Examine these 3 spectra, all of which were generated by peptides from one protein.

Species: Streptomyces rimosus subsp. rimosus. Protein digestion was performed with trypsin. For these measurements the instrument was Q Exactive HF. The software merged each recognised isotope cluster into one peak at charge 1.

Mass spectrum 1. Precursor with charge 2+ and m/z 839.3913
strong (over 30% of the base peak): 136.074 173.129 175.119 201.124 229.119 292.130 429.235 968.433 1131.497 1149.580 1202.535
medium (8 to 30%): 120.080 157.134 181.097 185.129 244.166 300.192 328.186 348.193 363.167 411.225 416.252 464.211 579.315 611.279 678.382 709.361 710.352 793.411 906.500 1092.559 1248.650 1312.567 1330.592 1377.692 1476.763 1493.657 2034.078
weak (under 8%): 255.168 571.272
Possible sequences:
- LAYQAYEEVFSSDR | high, 99%
Peak labels: y1 175.119 | y4 464.211 | y5 611.279 | y9 1131.497 | y10 1202.535 | y11 1330.592 | y12 1493.657 | b2 185.129 | b3 348.193 | b6 710.352 | b8 968.433 | a2 157.134 | internal EV-CO 201.124 | internal EV 229.119 | internal YQ 292.130 | internal AYQ 363.167 | imm. F 120.080 | imm. Y 136.074

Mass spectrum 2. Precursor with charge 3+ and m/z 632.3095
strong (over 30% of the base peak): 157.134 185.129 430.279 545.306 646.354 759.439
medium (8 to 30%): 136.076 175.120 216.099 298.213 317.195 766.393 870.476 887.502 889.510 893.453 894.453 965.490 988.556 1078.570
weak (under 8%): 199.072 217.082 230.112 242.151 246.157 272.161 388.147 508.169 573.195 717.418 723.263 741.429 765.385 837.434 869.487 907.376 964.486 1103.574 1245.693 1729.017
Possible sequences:
- AISQGDGYDTQLTDLAAR | high, 99%
Peak labels: y1 175.120 | y2 246.157 | y3 317.195 | y4 430.279 | y5 545.306 | y6 646.354 | y7 759.439 | y8 887.502 | y10 1103.574 | b2 185.129 | b3 272.161 | b9 907.376 | y7-H2O 741.429 | y8-H2O 869.487 | y8-NH3 870.476 | a2 157.134 | internal DT-H2O 199.072 | internal SQ 216.099 | internal DT 217.082 | internal TQ 230.112 | internal QL 242.151 | internal SQGD 388.147 | imm. Y 136.076

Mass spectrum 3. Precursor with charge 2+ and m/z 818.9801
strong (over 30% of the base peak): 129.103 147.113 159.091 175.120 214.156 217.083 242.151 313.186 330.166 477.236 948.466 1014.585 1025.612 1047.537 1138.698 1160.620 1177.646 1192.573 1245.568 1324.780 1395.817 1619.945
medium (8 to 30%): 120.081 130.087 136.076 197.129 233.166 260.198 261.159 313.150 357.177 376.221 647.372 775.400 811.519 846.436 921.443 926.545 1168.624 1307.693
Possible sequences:
- QLAWLVDRPNALIK | high, 99%
Peak labels: y1 147.113 | y2 260.198 | y7 811.519 | y8 926.545 | y9 1025.612 | y10 1138.698 | y11 1324.780 | y12 1395.817 | b2 242.151 | b3 313.186 | y1-H2O 129.103 | y1-NH3 130.087 | a2 214.156 | imm. W 159.091

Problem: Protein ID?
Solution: Transaldolase (tal2, A0ABY3ZE15).

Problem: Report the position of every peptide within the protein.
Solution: AISQGDGYDTQLTDLAAR (52-69), QLAWLVDRPNALIK (127-140), LAYQAYEEVFSSDR (237-250).

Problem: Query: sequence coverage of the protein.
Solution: The coverage comes to 46 of 372 residues, or 12%.